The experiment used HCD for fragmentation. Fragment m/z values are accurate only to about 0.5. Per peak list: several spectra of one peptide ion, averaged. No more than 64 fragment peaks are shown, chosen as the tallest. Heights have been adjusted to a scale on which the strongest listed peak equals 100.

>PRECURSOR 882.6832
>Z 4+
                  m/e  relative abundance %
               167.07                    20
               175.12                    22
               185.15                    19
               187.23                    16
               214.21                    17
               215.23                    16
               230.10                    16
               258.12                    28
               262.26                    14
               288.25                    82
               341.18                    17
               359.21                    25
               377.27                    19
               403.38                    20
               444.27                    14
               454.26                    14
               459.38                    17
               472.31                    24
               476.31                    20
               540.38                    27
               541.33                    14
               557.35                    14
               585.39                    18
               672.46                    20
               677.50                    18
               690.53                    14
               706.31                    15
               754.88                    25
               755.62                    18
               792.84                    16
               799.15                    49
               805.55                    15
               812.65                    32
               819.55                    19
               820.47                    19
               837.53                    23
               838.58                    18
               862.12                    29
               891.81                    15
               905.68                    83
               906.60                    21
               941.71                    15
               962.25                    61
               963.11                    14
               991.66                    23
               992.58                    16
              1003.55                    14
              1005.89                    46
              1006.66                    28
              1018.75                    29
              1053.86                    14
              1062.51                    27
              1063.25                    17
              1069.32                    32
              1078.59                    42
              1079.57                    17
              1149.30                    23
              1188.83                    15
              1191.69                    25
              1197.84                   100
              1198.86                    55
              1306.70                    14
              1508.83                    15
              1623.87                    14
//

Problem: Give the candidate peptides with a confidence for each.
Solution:
1. VNFDITFPSIPC[+57.0215]TLLSVDTTDISGEQHHDIR [high]

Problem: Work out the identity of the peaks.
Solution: y1 at 175.12, b2 at 214.21, y2 at 288.25, y3 at 403.38, b4 at 476.31, y4 at 540.38, b6-H2O at 672.46, y5 at 677.50, b6 at 690.53, y21+++ at 799.15, y6 at 805.55, y14++ at 812.65, b7-H2O at 819.55, b7-NH3 at 820.47, b7 at 837.53, y15++ at 862.12, y16++ at 905.68, y17++ at 962.25, y8 at 991.66, y8 isotope at 992.58, b9-H2O at 1003.55, y18++ at 1018.75, y19++ at 1069.32, y9 at 1078.59, y9 isotope at 1079.57, y20++ at 1149.30, y21-H2O++ at 1188.83, y10 at 1191.69, y21++ at 1197.84, y11 at 1306.70, y13 at 1508.83, y14 at 1623.87

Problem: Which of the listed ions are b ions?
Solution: b2, b4, b6 and b7.

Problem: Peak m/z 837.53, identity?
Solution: m/z 837.53 is labelled b7, which refers to the first 7 residues (VNFDITF), charge 1+.